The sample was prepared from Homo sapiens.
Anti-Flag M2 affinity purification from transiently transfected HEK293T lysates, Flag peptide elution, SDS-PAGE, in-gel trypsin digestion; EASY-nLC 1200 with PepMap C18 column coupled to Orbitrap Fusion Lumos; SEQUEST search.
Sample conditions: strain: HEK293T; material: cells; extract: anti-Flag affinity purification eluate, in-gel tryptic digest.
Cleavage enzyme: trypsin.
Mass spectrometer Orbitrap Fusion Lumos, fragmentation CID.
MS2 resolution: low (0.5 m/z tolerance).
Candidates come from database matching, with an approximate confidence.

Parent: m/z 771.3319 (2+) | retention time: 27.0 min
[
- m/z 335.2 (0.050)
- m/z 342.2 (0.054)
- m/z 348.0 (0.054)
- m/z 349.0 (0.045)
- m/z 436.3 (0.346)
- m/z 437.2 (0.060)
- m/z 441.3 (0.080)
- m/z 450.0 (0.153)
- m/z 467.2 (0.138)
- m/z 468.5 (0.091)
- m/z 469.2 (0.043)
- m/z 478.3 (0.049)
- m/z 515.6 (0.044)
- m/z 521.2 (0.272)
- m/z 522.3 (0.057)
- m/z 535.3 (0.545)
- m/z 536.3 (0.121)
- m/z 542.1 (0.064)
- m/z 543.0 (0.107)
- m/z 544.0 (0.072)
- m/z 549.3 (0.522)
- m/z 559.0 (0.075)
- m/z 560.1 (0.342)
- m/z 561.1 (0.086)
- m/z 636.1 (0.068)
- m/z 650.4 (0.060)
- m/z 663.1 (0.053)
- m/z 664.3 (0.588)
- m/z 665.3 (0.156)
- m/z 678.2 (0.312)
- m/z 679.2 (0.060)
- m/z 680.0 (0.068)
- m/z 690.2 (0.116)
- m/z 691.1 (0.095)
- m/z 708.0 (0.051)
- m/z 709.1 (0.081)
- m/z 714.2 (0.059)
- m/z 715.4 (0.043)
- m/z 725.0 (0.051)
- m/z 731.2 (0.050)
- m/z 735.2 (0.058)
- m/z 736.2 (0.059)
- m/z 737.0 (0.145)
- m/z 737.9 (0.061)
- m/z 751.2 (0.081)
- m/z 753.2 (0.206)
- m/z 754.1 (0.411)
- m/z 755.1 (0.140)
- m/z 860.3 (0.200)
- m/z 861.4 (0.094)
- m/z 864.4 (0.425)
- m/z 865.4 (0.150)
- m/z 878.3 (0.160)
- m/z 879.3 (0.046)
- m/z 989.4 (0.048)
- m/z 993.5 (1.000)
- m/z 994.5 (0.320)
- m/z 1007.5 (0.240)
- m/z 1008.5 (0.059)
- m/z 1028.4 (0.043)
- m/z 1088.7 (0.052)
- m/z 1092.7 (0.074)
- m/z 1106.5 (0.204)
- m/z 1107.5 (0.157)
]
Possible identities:
1) GPSGC[Trioxidation]VESLEVTC[Carbamidomethyl]R	85%
Precursor mass error: -0.3 ppm
Share of listed intensity explained: 65%
Bonds covered: 7 of 13
Protein's organism: Homo sapiens
Order taken from the database: G1-C5, S8-L9, C13-R14
Fragment matches: 993.5 = y8, 664.3 = y5, 535.3 = y4, 549.3 = b6, 864.4 = y7, 436.3 = y3, 994.5 = y8 M+1, 678.2 = b7, 521.2 = a6, 1007.5 = b10, 1106.5 = b11, 860.3 = b9-18, 878.3 = b9, 1107.5 = b11 M+1, 665.3 = y5 M+1, 450.0 = b5, 865.4 = y7 M+1, 536.3 = y4 M+1, 861.4 = b9-18 M+1, 1092.7 = y9, 679.2 = b7 M+1, 437.2 = y3 M+1, 1008.5 = b10 M+1, 335.2 = y2, 989.4 = b10-18, 879.3 = b9 M+1